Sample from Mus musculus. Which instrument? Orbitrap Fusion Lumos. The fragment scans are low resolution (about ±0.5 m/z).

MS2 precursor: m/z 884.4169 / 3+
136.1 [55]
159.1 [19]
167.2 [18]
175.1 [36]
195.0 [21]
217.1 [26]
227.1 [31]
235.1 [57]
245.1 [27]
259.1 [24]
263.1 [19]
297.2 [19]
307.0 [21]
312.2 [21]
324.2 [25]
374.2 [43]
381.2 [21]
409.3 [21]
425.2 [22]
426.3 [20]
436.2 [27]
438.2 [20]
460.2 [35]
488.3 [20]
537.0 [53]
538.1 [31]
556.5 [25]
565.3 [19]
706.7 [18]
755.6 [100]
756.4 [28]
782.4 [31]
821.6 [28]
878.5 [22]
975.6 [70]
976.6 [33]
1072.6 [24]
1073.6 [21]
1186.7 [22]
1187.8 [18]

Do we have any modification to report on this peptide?
Yes (phosphorylation on S7).

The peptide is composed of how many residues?
23 residues.

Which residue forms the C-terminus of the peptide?
Arginine (R)

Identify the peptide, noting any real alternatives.
DFPFELS[Phospho]PEPPEGGPPGPWILHR
Posterior probability: 0.99
Close rivals: none

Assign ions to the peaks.
159.1 → immonium W
175.1 → y1
235.1 → a2
245.1 → b2-H2O
263.1 → b2
312.2 → y2
425.2 → y3
488.3 → y8^2+
537.0 → y9^2+
565.3 → y10^2+
706.7 → y13^2+
755.6 → y14^2+
821.6 → y6
878.5 → y7
975.6 → y8
976.6 → y8 13C
1072.6 → y9
1186.7 → y11
1187.8 → y11 13C

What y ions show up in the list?
y1, y2, y3, y6, y7, y8, y9, y10, y11, y13 and y14.

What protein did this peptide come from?
N-terminal kinase-like protein (Scyl1, Q9EQC5), residues 11 to 33.

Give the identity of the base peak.
m/z 755.6 is assigned as y14^2+, that is, the last 14 residues (PPEGGPPGPWILHR), charge 2+.